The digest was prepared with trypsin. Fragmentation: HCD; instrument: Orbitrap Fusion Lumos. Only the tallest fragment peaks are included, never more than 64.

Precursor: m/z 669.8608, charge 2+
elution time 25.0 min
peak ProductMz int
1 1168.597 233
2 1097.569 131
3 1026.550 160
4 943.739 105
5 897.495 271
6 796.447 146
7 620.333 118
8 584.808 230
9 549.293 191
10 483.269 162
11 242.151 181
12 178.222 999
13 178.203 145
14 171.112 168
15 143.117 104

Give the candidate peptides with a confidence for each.
VAAAETAK(+114.04)HQAK
Posterior probability: 98%
Could also be: -

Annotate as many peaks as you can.
  897.495 y7
  1168.597 y10
  584.808 y10^2
  549.293 y9^2
  242.151 b3
  171.112 b2
  483.269 y4
  1026.550 y8
  796.447 y6
  1097.569 y9
  620.333 y11^2
  143.117 a2